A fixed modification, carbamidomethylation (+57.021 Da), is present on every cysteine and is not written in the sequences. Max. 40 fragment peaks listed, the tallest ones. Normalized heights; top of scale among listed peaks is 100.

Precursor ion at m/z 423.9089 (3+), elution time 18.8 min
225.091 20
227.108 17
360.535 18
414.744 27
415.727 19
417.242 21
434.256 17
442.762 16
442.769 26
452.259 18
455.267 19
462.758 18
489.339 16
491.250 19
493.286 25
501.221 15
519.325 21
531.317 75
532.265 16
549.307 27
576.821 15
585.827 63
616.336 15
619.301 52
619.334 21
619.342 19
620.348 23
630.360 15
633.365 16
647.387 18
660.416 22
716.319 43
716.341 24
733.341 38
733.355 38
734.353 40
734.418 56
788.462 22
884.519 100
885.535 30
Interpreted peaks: 434.256 -> y4; 531.317 -> y5 +P; 884.519 -> y8 +PQK; 442.762 -> y8^2+; 493.286 -> y9^2+ +T; 585.827 -> y11^2+ +GQ; 576.821 -> y11-18^2+
Hits:
1. VGQTPQKPSISK [0.90]
Modified residues: none; Theoretical neutral mass: 1268.7089 Da; Matched intensity: 28%; Source protein: Zinc-ribbon domain-containing protein (NEF87_002746, A0ABY6HSR3); Location: 30-41; Protein's organism: Candidatus Lokiarchaeum; Precursor neutral mass: 1268.705 Da

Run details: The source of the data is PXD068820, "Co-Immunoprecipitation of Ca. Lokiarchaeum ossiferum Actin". Sample species: Candidatus Lokiarchaeum ossiferum. Experimental condition: material: formaldehyde-crosslinked cell lysate; treatment: anti-Lokiactin antibody pull-down; extract: immunoprecipitation, on-bead digest. Proteins were digested with trypsin. The mass spectrometer used for acquisition was timsTOF HT.